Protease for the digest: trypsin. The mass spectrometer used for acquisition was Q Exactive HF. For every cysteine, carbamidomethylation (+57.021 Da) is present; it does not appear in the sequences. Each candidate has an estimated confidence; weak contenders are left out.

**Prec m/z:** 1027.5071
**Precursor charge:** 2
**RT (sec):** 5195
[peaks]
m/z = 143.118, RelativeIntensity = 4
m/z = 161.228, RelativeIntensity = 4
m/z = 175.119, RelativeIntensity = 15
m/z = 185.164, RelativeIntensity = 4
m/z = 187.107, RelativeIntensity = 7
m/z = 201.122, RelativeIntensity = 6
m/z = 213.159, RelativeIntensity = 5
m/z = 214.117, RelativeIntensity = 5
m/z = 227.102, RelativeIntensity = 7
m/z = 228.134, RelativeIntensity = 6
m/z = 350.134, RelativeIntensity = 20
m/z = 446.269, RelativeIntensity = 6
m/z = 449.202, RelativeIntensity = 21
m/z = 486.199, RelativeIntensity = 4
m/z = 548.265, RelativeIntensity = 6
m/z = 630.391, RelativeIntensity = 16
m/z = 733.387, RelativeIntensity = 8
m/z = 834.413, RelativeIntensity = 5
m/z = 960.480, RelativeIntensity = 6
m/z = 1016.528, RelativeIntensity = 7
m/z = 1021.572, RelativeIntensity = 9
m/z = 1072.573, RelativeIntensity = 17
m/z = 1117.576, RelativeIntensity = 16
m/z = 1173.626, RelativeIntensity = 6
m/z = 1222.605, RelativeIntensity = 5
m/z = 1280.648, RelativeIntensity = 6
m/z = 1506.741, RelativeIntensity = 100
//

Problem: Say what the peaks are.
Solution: y1 +R 175.119, y4 +GTL 446.269, y6 +AI 630.391, y10 1016.528, y11 +T 1117.576, y12 +Y 1280.648, y14 +PE 1506.741, b2 +VS 187.107, b4 +FD 449.202, b5 +V 548.265, internal PE 227.102, internal SFD 350.134

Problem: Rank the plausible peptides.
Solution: VSFDVPEYTAEADAIGTLR
Conf.: 0.99

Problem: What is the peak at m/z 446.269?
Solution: Ion: y4. m/z: 446.269. Corresponds to the last 4 residues (GTLR), charge 1+.